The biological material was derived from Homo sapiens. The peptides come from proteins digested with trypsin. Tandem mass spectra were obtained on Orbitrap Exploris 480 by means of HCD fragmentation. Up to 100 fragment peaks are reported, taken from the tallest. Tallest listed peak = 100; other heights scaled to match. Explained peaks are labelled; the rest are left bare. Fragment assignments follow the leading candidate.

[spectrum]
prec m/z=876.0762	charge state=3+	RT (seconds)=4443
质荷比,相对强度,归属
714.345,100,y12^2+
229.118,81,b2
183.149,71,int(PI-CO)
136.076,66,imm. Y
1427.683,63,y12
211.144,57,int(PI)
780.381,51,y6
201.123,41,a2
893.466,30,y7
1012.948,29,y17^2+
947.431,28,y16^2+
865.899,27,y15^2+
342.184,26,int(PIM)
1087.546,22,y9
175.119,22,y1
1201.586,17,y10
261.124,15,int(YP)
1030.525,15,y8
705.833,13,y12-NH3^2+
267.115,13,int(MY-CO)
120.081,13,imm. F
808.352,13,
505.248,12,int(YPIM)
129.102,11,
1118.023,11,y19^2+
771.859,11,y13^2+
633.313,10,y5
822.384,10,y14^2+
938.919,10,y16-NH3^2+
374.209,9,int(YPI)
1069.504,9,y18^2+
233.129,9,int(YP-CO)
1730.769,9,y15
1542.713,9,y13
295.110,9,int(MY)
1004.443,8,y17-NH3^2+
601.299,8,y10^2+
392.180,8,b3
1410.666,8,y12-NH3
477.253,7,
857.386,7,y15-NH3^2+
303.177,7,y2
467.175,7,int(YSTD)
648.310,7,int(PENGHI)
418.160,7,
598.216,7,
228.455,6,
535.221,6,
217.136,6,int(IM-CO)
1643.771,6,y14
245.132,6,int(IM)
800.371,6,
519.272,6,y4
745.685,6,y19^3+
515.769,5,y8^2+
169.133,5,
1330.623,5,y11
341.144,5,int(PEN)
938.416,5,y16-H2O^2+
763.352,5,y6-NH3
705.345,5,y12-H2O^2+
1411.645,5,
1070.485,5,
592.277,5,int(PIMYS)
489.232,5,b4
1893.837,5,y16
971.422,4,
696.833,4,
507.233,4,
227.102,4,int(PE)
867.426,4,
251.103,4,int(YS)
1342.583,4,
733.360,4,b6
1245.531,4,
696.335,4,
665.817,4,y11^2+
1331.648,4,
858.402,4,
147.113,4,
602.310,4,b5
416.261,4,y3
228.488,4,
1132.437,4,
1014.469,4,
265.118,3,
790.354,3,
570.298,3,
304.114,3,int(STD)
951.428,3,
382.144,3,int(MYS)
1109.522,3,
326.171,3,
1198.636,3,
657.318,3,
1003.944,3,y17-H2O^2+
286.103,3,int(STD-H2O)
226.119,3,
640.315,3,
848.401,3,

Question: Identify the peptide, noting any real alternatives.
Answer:
1. VEYPIMYSTDPENGHIFNCIQR, 99%